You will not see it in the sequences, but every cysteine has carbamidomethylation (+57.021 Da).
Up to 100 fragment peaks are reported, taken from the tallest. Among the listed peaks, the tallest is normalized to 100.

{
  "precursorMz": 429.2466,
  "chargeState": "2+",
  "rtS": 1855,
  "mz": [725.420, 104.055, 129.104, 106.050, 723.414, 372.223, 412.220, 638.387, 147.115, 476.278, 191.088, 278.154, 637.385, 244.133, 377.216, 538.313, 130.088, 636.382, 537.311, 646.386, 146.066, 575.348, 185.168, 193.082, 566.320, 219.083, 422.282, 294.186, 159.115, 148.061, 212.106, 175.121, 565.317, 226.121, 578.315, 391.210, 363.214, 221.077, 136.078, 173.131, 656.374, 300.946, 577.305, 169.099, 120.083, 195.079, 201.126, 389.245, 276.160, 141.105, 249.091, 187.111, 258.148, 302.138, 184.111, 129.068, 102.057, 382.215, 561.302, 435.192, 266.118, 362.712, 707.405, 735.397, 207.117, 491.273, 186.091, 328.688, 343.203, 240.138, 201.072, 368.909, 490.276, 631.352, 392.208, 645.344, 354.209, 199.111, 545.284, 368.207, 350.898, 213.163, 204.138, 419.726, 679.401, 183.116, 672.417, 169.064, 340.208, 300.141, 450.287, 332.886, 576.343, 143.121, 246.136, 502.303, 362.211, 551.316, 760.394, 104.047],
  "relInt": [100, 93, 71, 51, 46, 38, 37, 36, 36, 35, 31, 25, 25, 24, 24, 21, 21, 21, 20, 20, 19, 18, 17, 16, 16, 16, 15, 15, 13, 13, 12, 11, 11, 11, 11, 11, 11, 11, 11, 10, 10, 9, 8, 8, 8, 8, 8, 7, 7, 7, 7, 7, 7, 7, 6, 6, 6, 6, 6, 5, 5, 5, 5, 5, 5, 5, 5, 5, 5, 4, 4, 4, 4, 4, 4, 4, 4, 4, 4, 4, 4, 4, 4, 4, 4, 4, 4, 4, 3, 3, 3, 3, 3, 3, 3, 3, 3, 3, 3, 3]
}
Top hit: NPAVSIEK
Confidence: 99%
Competing matches: none
Mods: none
Backbone bonds with an ion: 7 of 7
Observed mass: 856.479 Da
Interpreted peaks: 102.057 (immonium E); 129.104 (y1-H2O); 130.088 (y1-NH3); 147.115 (y1); 184.111 (a2); 195.079 (b2-NH3); 212.106 (b2); 258.148 (y2-H2O); 266.118 (b3-NH3); 276.160 (y2); 372.223 (y7^2+); 382.215 (b4); 389.245 (y3); 476.278 (y4); 575.348 (y5); 646.386 (y6)

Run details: The sample: material: bacterial cells; medium: meat simulation medium; time: exponential growth phase. Digestion of the proteins employed trypsin. Note that the data were acquired on Q Exactive HF-X with HCD fragmentation.